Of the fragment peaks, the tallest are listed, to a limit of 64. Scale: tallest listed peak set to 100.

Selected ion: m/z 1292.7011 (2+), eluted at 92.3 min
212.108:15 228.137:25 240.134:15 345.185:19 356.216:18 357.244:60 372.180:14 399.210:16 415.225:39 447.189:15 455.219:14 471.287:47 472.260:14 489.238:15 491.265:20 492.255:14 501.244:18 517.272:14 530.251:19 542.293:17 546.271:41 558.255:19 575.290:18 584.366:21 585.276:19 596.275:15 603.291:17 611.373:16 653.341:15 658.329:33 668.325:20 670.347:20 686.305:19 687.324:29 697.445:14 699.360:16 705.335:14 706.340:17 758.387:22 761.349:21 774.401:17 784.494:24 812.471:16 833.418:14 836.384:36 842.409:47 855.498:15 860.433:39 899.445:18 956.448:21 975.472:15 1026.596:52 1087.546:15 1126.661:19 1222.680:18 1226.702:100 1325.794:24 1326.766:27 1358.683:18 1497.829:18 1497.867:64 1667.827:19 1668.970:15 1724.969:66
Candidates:
1) GSLGGFGGAGVGGITAVTVNQSLLNPLK (0.90)
Modifications: none
Elemental formula: C114H190N32O36
Monoisotopic mass: 2583.4021 Da
Intensity explained: 46%
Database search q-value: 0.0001
Protein: Keratin, type II cytoskeletal 8 (Krt8, Q10758)
Measured neutral mass: 2583.388 Da
Fragment ions: b3-H2O at 240.134; y3 at 357.244; b5 at 372.180; y4 at 471.287; b6-H2O at 501.244; b7-H2O at 558.255; y5 at 584.366; y6 at 697.445; b10 at 761.349; y7 at 784.494; b11-H2O at 842.409; b11 at 860.433; b12-H2O at 899.445; b13-H2O at 956.448; y9 at 1026.596; b14 at 1087.546; y11 at 1226.702; y12 at 1325.794; b17 at 1358.683; y14 at 1497.867; y17 at 1724.969

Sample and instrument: Taxon: Rattus norvegicus. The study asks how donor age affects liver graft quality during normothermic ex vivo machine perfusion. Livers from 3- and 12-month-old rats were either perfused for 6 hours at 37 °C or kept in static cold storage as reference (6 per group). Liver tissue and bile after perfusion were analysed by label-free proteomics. Liver tissue homogenized and lyophilized; bile after 6 h perfusion; FASP digestion and desalting; nanoHPLC (UltiMate 3000) coupled to ESI-QTOF Impact II; ProteinScape label-free quantification, emPAI for bile. The sample: strain: Sprague-Dawley; material: liver tissue. Digestion enzyme: trypsin. Acquisition was done on impact II.